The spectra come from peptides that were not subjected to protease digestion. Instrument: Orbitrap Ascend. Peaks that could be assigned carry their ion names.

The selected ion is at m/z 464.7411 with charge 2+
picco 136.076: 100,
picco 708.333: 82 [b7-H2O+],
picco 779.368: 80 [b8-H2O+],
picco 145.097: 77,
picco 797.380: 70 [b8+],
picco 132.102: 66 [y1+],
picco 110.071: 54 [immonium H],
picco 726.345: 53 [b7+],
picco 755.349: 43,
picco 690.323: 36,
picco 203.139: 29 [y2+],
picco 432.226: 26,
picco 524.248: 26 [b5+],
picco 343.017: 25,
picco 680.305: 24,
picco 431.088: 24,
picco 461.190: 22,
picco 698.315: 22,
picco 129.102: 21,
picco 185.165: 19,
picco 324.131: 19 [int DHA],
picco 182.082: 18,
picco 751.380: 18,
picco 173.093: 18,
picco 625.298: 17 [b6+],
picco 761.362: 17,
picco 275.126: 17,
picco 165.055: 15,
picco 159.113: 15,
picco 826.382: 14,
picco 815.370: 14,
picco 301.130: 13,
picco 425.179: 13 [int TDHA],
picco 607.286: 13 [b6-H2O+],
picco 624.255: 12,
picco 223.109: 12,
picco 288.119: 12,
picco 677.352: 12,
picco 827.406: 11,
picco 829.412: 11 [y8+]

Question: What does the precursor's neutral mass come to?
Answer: 927.468 Da [(m/z − 1.00728) × 2].

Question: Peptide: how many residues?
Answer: The peptide is 9 residues long.

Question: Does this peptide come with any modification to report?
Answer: No, none.

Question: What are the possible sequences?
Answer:
#1 VTDHATTAL	0.99
Apparently also in the isolation window: TADAHHYL/2 at m/z 464.22, with 173.09 b2+, 288.12 b3+, 432.23 y3+, 755.35 y6+, 826.38 y7+